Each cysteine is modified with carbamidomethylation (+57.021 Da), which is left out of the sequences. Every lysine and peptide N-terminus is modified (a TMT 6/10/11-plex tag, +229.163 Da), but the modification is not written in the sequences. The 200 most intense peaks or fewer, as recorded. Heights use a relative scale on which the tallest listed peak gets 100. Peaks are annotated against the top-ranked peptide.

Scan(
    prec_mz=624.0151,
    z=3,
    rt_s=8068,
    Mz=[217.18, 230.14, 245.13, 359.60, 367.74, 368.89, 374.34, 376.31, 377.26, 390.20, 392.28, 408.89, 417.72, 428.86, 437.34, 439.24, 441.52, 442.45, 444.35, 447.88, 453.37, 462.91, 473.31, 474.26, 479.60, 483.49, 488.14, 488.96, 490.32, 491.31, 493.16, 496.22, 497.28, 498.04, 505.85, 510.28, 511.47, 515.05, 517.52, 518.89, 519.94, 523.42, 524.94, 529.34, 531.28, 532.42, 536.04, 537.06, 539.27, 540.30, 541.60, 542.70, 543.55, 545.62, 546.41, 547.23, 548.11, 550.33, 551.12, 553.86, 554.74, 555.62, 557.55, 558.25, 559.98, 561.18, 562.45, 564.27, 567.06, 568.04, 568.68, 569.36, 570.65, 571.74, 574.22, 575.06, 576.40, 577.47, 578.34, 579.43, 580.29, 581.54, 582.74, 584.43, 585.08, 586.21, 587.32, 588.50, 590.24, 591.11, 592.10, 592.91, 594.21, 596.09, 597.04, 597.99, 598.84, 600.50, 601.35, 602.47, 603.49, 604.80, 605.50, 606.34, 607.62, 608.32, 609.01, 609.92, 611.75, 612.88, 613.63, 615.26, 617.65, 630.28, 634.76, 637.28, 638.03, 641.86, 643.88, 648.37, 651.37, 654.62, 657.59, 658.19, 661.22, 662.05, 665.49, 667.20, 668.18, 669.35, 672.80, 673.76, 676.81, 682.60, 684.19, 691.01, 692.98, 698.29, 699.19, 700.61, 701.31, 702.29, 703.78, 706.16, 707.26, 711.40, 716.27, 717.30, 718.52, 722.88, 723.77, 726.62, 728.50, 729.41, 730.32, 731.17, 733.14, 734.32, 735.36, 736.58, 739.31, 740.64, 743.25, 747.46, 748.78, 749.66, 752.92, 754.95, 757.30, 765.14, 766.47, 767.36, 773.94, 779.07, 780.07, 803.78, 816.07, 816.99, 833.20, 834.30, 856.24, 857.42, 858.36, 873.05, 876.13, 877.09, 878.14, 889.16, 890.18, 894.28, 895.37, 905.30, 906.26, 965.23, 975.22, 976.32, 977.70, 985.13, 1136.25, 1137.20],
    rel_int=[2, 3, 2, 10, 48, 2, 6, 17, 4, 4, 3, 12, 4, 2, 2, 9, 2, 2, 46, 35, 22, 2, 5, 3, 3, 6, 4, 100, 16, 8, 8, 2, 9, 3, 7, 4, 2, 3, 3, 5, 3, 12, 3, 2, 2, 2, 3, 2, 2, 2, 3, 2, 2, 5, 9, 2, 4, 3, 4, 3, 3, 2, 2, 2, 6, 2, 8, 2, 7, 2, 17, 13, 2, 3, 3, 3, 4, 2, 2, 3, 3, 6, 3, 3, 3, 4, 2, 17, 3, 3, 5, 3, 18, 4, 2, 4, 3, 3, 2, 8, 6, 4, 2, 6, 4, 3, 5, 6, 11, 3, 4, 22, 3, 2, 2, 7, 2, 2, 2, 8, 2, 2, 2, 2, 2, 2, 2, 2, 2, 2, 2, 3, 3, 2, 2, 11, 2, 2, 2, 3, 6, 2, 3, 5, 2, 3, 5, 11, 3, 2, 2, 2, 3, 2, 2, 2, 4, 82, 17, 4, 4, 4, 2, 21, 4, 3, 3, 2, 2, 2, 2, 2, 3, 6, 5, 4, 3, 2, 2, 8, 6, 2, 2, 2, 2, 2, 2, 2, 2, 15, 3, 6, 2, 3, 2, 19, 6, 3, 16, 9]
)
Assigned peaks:
y4²⁺	367.74
y1	376.31
y1 isotope	377.26
b6-H2O²⁺	408.89
b7-H2O²⁺	444.35
y5²⁺	447.88
b7²⁺	453.37
b8²⁺	488.96
y2	490.32
b9²⁺	568.68
y9²⁺	611.75
y3	637.28
b4	648.37
b11²⁺	691.01
y4-NH3	717.30
y4	734.32
y4 isotope	735.36
b5	747.46
b6	834.30
y5	894.28
y5 isotope	895.37
b8	976.32
b9	1136.25
b9 isotope	1137.20
Putative peptide: GFTLVSAACPFNK
Match confidence: 0.99
Alternatives: none in contention
Calculated mass: 1869.0224 Da | Error: +0.6 ppm | Matched intensity: 47% | Bond coverage: 9 of 12 | Protein: Vezatin (VEZT, Q9HBM0) | Species: Homo sapiens | Observed mass: 1869.023 Da

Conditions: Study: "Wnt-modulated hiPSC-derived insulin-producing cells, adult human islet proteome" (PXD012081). Organism: Homo sapiens. Recorded for this sample: run type: fraction series; material: hiPSC-derived pancreatic endocrine cells and adult pancreatic islets (mixed in TMT pool); extract: basic pH reversed-phase peptide fraction. Enzymatic digestion was performed using trypsin. MS instrument: Orbitrap Fusion | fragmentation: CID. The fragment scans are low resolution (about ±0.5 m/z).